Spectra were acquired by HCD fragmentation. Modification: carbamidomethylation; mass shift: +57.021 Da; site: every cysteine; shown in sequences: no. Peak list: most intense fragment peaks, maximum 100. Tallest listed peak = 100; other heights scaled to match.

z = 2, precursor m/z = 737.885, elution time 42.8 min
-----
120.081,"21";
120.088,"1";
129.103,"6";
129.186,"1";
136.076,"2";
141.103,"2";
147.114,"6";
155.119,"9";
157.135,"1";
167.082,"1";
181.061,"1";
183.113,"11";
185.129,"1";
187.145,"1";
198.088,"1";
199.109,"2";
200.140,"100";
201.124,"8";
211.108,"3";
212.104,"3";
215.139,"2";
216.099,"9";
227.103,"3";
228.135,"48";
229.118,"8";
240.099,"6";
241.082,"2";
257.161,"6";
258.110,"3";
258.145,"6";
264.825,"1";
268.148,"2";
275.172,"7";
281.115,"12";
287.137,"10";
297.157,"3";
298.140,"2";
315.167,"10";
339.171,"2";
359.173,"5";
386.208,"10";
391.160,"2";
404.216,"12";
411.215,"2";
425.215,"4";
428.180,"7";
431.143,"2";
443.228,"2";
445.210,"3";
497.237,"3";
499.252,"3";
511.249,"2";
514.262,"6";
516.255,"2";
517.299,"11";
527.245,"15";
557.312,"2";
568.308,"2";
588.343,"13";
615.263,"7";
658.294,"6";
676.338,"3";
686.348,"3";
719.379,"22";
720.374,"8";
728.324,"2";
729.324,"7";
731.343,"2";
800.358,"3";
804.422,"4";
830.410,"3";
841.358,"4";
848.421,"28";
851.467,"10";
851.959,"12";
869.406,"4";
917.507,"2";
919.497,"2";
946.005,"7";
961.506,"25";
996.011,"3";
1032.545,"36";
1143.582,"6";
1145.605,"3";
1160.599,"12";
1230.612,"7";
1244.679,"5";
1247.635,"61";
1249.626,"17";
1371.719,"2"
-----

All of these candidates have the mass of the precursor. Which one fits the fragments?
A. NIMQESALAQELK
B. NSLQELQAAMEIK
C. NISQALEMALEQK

Candidate C. The b and y ion matches total 6 for A, 5 for B and 15 for C.

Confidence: secure, 99%
Marked peaks:
- 129.103: y1-18
- 147.114: y1
- 157.135: AL-28 internal
- 183.113: IS-18 internal
- 185.129: AL internal
- 198.088: SQ-18 internal
- 200.140: a2
- 201.124: IS internal
- 211.108: b2-17
- 216.099: SQ internal
- 228.135: b2
- 240.099: EQ-18 internal
- 257.161: y2-18
- 258.110: EQ internal
- 258.145: y2-17
- 275.172: y2
- 287.137: SQA internal
- 297.157: b3-18
- 298.140: b3-17
- 315.167: b3
- 386.208: y3-18
- 404.216: y3
- 425.215: b4-18
- 443.228: b4
- 497.237: b5-17
- 514.262: b5
- 517.299: y4
- 588.343: y5
- 719.379: y6
- 830.410: y7-18
- 848.421: y7
- 961.506: y8
- 1032.545: y9
- 1143.582: y10-17
- 1160.599: y10
- 1230.612: y11-17
- 1247.635: y11